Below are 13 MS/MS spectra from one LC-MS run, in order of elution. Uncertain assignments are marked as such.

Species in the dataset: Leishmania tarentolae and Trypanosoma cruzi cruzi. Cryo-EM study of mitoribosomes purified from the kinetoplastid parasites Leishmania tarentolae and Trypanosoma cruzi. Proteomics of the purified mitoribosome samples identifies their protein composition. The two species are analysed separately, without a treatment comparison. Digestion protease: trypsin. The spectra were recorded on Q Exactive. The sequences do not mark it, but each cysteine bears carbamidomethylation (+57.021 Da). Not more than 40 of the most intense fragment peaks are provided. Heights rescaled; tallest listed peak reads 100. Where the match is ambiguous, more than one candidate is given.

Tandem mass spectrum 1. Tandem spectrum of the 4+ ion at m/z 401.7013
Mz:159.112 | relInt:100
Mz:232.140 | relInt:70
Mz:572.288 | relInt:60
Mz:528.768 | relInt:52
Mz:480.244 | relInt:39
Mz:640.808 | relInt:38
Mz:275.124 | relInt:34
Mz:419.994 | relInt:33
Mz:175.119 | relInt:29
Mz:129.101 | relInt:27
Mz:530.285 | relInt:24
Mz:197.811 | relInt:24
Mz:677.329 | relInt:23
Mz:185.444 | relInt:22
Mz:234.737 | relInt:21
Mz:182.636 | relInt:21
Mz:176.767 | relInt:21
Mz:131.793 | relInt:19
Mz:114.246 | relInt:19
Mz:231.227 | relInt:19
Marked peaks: a(2) = 159.11, y(1) = 175.12, y(2) = 232.14, HH internal = 275.12, y(8)^2+ = 480.24, y(9)^2+ = 528.77, b(10)^2+ = 572.29, y(11)^2+ = 640.81
Best candidate: SVHHSPWRVGNN(deam)GR
Reliability: 85%
Next best: something unlisted, probability 15%

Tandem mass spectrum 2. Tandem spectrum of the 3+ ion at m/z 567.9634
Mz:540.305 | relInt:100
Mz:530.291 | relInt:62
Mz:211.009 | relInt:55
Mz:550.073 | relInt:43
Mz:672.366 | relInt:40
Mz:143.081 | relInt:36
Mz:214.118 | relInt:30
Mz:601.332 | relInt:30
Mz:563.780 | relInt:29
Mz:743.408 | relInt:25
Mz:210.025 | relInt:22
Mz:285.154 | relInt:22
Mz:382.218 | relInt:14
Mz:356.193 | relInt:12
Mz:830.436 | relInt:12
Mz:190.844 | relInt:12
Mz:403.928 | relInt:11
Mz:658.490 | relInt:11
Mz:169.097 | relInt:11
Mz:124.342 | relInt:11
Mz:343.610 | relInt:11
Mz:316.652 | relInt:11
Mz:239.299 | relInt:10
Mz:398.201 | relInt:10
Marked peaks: b(2) = 143.08, AP internal = 169.10, b(3) = 214.12, b(4) = 285.15, b(5) = 356.19, y(5) = 530.29, y(6) = 601.33, y(7) = 672.37, y(8) = 743.41, y(9) = 830.44
Best candidate: AAAAATTTAAASAAAPTNAK
Reliability: 90%
Next best: none close

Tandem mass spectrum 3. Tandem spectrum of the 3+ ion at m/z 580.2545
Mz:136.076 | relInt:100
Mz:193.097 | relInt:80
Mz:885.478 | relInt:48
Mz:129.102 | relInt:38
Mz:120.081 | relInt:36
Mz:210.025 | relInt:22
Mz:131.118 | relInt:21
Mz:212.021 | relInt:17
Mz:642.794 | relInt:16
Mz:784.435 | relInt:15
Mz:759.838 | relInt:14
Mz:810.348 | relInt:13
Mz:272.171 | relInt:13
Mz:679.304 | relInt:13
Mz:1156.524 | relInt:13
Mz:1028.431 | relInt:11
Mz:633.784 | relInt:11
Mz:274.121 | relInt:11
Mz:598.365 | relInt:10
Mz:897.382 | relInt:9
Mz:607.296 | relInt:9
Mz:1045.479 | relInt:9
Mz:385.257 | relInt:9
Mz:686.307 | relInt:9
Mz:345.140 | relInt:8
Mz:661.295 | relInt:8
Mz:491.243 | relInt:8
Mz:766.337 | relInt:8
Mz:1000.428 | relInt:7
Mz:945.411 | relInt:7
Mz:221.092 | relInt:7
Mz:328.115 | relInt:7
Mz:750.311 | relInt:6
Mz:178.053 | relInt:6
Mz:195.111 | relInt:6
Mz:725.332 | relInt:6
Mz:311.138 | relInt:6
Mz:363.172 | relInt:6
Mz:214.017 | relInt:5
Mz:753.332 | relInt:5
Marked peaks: immonium F = 120.08, immonium Y = 136.08, a(2) = 193.10, b(2) = 221.09, YF internal = 311.14, y(3)-H2O = 345.14, y(4) = 491.24, y(6)-H2O = 661.30, y(6) = 679.30, y(13)^2+ = 759.84, y(7) = 766.34, b(7) = 810.35
Best candidate: GYFGRNN(deam)YSGMKQES
Reliability: 45%
Next best: GYFGRN(deam)NYSGMKQES, probability 40%
Too few site-determining ions to place the modification firmly.

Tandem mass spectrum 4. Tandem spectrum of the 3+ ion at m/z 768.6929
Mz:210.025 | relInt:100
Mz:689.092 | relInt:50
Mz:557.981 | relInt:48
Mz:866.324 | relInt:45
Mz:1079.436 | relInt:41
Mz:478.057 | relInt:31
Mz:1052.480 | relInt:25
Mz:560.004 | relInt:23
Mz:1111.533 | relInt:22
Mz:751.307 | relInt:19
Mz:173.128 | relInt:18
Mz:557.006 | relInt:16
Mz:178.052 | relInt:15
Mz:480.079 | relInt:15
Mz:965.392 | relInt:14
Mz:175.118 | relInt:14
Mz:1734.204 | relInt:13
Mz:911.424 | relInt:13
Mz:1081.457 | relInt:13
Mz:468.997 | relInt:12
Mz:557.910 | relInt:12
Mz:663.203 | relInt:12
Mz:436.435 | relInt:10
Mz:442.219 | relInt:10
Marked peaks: a(2) = 173.13, y(1) = 175.12, y(6) = 751.31, y(7) = 866.32, y(8) = 965.39, y(9) = 1079.44, b(10) = 1111.53
Best candidate: VTPDREAVNEINVDCSDVDR at M+1
Reliability: 90%
Next best: none close

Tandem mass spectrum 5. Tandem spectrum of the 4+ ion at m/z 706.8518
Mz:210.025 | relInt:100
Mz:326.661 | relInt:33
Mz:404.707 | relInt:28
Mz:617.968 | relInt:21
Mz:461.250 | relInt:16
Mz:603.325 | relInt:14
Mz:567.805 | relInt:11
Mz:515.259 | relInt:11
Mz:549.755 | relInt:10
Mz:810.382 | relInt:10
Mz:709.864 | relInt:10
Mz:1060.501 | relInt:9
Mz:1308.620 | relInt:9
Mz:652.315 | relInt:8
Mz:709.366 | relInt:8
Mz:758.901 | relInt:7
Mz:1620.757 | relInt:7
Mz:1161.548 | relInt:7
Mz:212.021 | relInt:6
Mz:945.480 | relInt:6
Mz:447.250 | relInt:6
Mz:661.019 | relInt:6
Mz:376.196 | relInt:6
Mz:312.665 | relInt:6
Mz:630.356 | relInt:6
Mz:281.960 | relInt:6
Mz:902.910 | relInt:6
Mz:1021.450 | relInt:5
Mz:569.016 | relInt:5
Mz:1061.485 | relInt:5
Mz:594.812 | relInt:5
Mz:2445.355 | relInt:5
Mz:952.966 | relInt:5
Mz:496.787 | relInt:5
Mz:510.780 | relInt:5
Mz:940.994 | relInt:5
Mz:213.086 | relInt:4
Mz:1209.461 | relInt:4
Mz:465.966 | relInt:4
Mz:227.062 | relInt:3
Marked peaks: PD internal = 213.09, b(6)^2+ = 326.66, b(7)^2+ = 376.20, b(8)^2+ = 404.71, b(9)^2+ = 461.25, b(10)^2+ = 510.78, b(5) = 515.26, b(11)^2+ = 567.81, b(12)-NH3^2+ = 594.81, b(12)^2+ = 603.33, y(5) = 630.36, b(6) = 652.32, b(14)^2+ = 709.37, b(14)^2+ isotope = 709.86, b(15)^2+ = 758.90, y(14)^2+ = 810.38, y(16)^2+ = 902.91, y(8) = 945.48, y(9) = 1060.50, y(10) = 1161.55, y(11) = 1308.62
Best candidate: RTAAN(deam)HVGLVNAPDVFTDEADRPETK
Reliability: 95%
Next best: none close

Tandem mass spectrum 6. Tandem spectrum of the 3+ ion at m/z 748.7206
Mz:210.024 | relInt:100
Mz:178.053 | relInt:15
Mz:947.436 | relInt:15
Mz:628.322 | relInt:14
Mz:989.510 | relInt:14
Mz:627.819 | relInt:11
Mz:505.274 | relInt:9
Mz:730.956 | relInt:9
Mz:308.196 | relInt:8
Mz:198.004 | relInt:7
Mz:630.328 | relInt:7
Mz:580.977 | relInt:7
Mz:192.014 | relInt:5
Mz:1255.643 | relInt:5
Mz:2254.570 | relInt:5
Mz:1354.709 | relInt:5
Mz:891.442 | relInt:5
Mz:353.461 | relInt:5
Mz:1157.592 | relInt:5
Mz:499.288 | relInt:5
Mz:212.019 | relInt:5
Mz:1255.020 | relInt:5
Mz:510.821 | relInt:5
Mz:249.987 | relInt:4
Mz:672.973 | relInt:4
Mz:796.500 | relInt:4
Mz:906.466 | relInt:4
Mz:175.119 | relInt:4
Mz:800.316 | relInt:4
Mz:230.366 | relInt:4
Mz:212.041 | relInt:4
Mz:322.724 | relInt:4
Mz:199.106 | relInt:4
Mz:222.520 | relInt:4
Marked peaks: y(1) = 175.12, PPL internal = 308.20, b(5) = 499.29, y(5) = 505.27, y(12)^2+ = 627.82, y(12)^2+ isotope = 628.32, b(6) = 630.33, y(9) = 947.44, b(9) = 989.51, y(11) = 1157.59
Best candidate: KGDVVMPYVPPLPTEDAGTTR at M+1
Reliability: 90%
Next best: none close

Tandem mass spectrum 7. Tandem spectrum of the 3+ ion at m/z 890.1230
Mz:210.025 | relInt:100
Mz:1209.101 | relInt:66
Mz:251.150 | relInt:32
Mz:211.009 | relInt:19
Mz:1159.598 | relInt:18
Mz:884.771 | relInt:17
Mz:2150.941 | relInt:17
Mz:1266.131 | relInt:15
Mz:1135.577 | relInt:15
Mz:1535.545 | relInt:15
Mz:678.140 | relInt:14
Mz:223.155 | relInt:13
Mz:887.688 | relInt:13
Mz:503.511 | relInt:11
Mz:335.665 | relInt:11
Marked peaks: a(2) = 223.16, b(2) = 251.15, y(22)^2+ = 1135.58, y(11) = 1159.60, y(23)^2+ = 1209.10
Best candidate: HLFSASPRDTPAVEPTDVSDSLLGR at M+1
Reliability: 60%
Next best: something unlisted, probability 40%

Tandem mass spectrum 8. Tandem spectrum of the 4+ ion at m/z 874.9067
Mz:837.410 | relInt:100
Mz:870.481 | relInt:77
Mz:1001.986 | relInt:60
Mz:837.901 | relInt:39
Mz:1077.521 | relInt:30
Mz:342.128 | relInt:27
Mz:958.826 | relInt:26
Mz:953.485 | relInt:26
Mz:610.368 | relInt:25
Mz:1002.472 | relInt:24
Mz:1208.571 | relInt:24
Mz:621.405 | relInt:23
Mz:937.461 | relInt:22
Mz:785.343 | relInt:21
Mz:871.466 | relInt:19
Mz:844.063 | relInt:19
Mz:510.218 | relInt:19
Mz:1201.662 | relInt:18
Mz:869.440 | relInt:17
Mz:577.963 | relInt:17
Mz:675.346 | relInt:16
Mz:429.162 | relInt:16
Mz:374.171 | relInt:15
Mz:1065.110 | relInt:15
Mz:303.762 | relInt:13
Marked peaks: PED internal = 342.13, PEF internal = 374.17, PEDS internal = 429.16, y(16)^2+ = 837.41, y(24)^3+ = 844.06, y(18)^2+ = 937.46, y(19)^2+ = 1001.99, y(10) = 1077.52, y(11) = 1208.57
Best candidate: DNPEFYTVPEDSVETVGGTLHMGQGPTPTTYR at M+1
Reliability: 60%
Next best: something unlisted, probability 40%

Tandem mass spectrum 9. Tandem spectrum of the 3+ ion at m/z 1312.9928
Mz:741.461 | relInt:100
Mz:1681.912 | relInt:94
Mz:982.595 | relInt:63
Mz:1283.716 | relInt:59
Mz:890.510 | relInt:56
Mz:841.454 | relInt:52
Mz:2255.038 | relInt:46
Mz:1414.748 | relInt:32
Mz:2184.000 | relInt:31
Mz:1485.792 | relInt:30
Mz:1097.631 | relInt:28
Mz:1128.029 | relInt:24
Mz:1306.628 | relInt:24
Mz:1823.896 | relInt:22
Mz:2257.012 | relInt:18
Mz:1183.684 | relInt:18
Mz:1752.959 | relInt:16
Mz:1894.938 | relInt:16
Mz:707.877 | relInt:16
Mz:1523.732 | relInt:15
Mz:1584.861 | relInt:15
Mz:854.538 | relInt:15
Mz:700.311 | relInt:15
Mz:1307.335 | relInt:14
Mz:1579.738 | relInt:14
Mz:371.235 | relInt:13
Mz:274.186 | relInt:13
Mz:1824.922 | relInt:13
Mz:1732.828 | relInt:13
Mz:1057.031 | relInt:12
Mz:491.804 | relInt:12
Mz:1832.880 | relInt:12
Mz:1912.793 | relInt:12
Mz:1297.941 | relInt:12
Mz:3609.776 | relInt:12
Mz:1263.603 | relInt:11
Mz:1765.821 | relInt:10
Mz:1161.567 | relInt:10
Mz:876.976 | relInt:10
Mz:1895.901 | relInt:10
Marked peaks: y(2) = 274.19, y(6)^2+ = 371.24, y(9)^2+ = 491.80, PVAMWN(deam) internal = 700.31, y(12)^2+ = 707.88, y(6) = 741.46, y(15)^2+ = 841.45, y(7) = 854.54, y(16)^2+ = 876.98, b(8) = 890.51, y(9) = 982.60, y(19)^2+ = 1057.03, y(10) = 1097.63, b(20)^2+ = 1128.03, b(11) = 1183.68, y(11) = 1283.72, prec-H2O^3+ = 1306.63, y(12) = 1414.75, y(13) = 1485.79, y(27)^2+ = 1523.73, y(14) = 1584.86, y(15) = 1681.91, y(30)^2+ = 1732.83, y(16) = 1752.96, b(16) = 1823.90, y(32)^2+ = 1832.88, b(17) = 1894.94, b(19) = 2184.00, b(20) = 2255.04
Best candidate: SLASLYVRPPVTCYTDACEAPVAMWN(deam)GAIPLKEVR at M+1
Reliability: 90%
Next best: none close

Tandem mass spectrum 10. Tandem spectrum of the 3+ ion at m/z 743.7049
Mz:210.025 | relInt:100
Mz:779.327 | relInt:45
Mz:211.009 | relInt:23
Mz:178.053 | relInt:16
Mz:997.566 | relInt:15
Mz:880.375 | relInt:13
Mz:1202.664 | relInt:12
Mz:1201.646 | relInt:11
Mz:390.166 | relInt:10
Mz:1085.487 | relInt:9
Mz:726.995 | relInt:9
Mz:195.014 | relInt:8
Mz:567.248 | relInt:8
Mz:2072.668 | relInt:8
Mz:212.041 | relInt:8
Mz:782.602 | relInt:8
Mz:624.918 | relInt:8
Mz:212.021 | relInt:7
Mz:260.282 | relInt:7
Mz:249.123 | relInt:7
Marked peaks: y(6)^2+ = 390.17, y(4) = 567.25, y(6) = 779.33, y(7) = 880.38, b(9) = 997.57, b(11) = 1201.65
Best candidate: EVLRLDLASFGFTPDDYNR at M+1
Reliability: 90%
Next best: none close

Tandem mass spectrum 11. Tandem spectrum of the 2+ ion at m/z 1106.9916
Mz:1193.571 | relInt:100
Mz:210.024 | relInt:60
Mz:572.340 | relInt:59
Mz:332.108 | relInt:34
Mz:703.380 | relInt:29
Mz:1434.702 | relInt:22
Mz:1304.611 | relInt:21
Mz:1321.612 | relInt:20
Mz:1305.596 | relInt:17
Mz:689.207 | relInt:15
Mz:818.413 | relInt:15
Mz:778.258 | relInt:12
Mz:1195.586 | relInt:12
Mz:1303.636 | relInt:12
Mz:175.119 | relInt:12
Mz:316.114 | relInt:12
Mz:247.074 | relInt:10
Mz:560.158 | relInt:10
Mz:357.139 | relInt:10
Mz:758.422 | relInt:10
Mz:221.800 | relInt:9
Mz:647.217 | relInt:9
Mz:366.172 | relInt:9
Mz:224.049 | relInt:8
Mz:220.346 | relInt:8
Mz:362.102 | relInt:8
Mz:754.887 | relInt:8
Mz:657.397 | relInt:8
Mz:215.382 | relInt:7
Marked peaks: DM internal = 247.07, DEA internal = 316.11, b(3) = 332.11, DMD internal = 362.10, b(5)-H2O = 560.16, y(5) = 572.34, b(6)-H2O = 689.21, y(6) = 703.38, b(7) = 778.26, y(7) = 818.41, y(10) = 1193.57, y(11)-H2O = 1303.64, y(11)-NH3 = 1304.61, y(11) = 1321.61, y(12) = 1434.70
Best candidate: SEDMDEALQPFMDMPQSLK at M+1
Reliability: 90%
Next best: none close

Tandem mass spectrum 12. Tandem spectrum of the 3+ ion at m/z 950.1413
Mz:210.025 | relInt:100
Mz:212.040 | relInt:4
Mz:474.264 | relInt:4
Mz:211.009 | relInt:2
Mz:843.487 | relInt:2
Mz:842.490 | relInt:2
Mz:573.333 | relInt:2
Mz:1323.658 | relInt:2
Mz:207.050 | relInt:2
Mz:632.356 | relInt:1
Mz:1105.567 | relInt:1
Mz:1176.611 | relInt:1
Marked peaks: nothing assigned
Best candidate: none found

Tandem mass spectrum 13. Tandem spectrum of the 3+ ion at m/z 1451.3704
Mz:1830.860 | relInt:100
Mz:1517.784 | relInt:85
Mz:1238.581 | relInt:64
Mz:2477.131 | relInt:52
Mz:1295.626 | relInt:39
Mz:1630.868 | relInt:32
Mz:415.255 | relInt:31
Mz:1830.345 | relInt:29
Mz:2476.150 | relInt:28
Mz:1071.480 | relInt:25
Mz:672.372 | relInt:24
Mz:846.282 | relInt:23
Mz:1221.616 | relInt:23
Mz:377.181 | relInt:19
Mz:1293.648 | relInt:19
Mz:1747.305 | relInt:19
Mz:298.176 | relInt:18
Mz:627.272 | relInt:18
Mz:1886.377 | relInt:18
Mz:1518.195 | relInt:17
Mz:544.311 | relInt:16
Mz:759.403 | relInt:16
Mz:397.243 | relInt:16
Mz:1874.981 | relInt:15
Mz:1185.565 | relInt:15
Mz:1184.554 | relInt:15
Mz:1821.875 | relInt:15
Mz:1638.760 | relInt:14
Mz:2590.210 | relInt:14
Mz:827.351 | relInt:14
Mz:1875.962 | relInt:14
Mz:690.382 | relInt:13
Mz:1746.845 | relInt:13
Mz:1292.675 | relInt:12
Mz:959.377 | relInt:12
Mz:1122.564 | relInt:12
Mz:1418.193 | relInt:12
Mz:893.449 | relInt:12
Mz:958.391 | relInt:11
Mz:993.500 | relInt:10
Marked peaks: TFQ internal = 377.18, b(4)-H2O = 397.24, b(4) = 415.26, b(5)-H2O = 544.31, b(6)-H2O = 672.37, b(6) = 690.38, y(14)^2+ = 759.40, y(9) = 993.50, y(10) = 1122.56, y(11) = 1221.62, y(22)^2+ = 1238.58, y(12) = 1292.68, y(14) = 1517.78, y(15) = 1630.87, y(29)^2+ = 1638.76, y(33)-H2O^2+ = 1821.88, y(33)^2+ = 1830.86, y(17) = 1874.98, y(34)-NH3^2+ = 1886.38, b(22) = 2476.15
Best candidate: VTLTFQPASEN(deam)QAEMLLPMEEDEDIPKAVETGVEMSTLR at M+2
Reliability: 45%
Next best: VTLTFQPASENQAEMLLPMEEDEDIPKAVETGVEMSTLR at M+3, probability 35%; VTLTFQPASENQ(deam)AEMLLPMEEDEDIPKAVETGVEMSTLR at M+2, probability 10%
The extra dalton could be deamidation or an isotope peak.